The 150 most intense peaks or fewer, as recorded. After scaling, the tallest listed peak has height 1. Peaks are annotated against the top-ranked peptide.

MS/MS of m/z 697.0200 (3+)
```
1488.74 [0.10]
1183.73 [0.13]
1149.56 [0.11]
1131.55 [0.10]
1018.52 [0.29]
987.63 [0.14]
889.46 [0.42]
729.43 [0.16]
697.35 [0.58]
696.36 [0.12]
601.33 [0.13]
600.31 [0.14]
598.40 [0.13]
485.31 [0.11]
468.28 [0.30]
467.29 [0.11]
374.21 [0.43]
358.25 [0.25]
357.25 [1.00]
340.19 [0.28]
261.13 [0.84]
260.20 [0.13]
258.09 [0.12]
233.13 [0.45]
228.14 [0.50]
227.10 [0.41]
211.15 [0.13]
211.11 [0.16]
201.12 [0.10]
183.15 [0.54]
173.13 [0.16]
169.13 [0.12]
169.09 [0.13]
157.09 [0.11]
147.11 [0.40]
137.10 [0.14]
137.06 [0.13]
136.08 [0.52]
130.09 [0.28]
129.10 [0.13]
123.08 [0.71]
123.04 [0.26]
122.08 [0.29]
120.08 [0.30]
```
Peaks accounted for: 147.11 y1 | 260.20 y2 | 357.25 y3 | 485.31 y4 | 598.40 y5 | 729.43 y6 | 889.46 y7 | 1018.52 y8 | 1149.56 y9 | 1488.74 y12 | 228.14 b2 | 601.33 b5 | 129.10 y1-H2O | 130.09 y1-NH3 | 468.28 y4-NH3 | 1131.55 y9-H2O | 211.11 b2-NH3 | 183.15 internal-LP-CO | 211.15 internal-LP | 227.10 internal-PE | 233.13 internal-PY-CO | 261.13 internal-PY | 340.19 internal-LPE | 600.31 internal-PYLPE | 136.08 imm(Y) | 358.25 y3 isotope
Peptide: VQPYLPELMEC[Carbamidomethyl]MLQPLK
Certainty: very strong
PTMs: carbamidomethylation on C11; Formula: C94H153N21O26S3; Theoretical neutral mass: 2088.0458 Da; Error: -3.6 ppm; Bonds covered: 11 of 16; Neutral mass: 2088.038 Da

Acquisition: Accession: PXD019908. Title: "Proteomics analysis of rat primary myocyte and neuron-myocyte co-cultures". The analysed material came from Rattus norvegicus. Conditions of this sample: material: neonatal cardiomyocyte and sympathetic neuron co-culture cells; treatment: co-culture with sympathetic stellate neurons. The enzyme used for digestion was trypsin. Instrument: Q Exactive.